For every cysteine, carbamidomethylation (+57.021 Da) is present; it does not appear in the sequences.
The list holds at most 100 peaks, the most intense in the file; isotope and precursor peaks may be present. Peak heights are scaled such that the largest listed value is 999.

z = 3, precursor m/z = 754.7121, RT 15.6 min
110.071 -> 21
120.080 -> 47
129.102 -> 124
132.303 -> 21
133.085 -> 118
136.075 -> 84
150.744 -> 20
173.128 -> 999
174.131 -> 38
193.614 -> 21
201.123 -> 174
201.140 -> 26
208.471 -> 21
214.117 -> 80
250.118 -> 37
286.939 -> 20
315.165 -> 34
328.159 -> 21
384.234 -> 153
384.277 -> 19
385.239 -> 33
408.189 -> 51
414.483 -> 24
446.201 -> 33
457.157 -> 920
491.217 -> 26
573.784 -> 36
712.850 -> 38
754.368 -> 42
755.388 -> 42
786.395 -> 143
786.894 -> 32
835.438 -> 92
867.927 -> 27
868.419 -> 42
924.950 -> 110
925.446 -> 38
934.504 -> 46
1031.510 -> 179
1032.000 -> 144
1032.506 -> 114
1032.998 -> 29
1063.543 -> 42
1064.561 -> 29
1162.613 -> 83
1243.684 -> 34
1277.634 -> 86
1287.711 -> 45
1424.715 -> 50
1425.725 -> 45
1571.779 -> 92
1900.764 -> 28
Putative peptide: TVGGVNYFFDVEVGRTICTK
Conf.: high
Explained intensity: 57%
Source protein: Cystatin-SN (CST1, P01037)
Taxon: Homo sapiens
Precursor neutral mass: 2261.114 Da
Order not fixed by the main ion series: T1-V2, G14-I17, C18-K20
Ion assignments: 120.080 imm. F, 129.102 y1-H2O+, 136.075 imm. Y, 173.128 a2+, 174.131 a2+ isotope, 201.123 b2+, 214.117 int(VN), 315.165 b4+, 328.159 int(GGVN), 408.189 y3+, 712.850 y12++, 786.395 y13++, 786.894 y13++ isotope, 835.438 y7+, 867.927 y14++, 924.950 y15++, 925.446 y15++ isotope, 934.504 y8+, 1031.510 y18++, 1063.543 y9+, 1162.613 y10+, 1277.634 y11+, 1424.715 y12+, 1425.725 y12+ isotope, 1571.779 y13+

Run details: Sample origin: Homo sapiens. Ions fragmented via HCD.